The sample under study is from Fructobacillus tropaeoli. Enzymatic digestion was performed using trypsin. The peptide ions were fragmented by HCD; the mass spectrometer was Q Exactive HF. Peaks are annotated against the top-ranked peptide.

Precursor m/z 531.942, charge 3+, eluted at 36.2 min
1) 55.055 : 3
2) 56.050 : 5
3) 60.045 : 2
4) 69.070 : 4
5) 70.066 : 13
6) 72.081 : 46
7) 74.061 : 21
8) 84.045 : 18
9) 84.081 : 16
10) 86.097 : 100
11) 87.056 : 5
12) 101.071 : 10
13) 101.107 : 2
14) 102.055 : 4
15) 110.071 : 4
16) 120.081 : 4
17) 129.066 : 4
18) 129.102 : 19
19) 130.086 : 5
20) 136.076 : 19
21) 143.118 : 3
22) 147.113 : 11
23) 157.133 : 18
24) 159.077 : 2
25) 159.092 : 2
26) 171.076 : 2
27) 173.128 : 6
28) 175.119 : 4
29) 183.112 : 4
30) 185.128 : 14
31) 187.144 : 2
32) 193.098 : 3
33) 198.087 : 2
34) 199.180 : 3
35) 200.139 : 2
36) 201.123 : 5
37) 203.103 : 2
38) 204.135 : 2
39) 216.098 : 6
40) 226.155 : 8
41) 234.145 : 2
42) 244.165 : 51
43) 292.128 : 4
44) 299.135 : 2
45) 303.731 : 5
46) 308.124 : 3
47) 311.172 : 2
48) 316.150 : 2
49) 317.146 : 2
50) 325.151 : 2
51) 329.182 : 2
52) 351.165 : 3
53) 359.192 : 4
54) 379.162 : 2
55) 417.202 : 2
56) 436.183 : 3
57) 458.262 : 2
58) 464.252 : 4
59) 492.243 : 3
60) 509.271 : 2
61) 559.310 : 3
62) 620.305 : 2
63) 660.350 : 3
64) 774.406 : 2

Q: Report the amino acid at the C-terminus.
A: Lysine (K)

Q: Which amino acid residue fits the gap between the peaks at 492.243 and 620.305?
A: With a residue mass of 128.059, glutamine (Q) matches the gap of 128.062.

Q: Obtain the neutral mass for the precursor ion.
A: It is 1592.804 Da, since (m/z − 1.00728) × 3 gives that value.

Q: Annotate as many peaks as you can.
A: 147.113 (y1) | 74.061 (y1^2) | 244.165 (y2) | 359.192 (y3) | 458.262 (y4) | 559.310 (y5) | 660.350 (y6) | 774.406 (y7) | 185.128 (b2) | 329.182 (b4) | 492.243 (b5) | 620.305 (b6) | 129.102 (y1-H2O) | 130.086 (y1-NH3) | 226.155 (y2-H2O) | 311.172 (b4-H2O) | 157.133 (a2) | 464.252 (a5) | 159.077 (internal-AS) | 173.128 (internal-VT-CO) | 183.112 (internal-VT-H2O) | 198.087 (internal-TN-H2O) | 201.123 (internal-VT) | 203.103 (internal-TT) | 216.098 (internal-TN) | 292.128 (internal-YQ) | 299.135 (internal-TNT-H2O) | 308.124 (internal-SGY) | 316.150 (internal-TVD) | 317.146 (internal-TNT) | 379.162 (internal-ASGY) | 436.183 (internal-SGYQ) | 60.045 (immonium S) | 70.066 (immonium P) | 72.081 (immonium V) | 84.045 (immonium Q-NH3) | 84.081 (immonium K-NH3) | 86.097 (immonium L/I) | 87.056 (immonium N) | 101.071 (immonium Q) | 101.107 (immonium K) | 136.076 (immonium Y)

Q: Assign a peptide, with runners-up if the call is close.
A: IASGYQVTNTTVDPK (99%)

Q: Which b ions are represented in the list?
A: b2, b4, b5 and b6.

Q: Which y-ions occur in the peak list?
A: y1, y2, y3, y4, y5, y6 and y7.

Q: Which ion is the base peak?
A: m/z 86.097 is assigned as immonium L/I, that is, the immonium ion of leucine or isoleucine.

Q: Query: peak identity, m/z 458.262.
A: The signal at m/z 458.262 corresponds to y4, namely the last 4 residues (VDPK), charge 1+.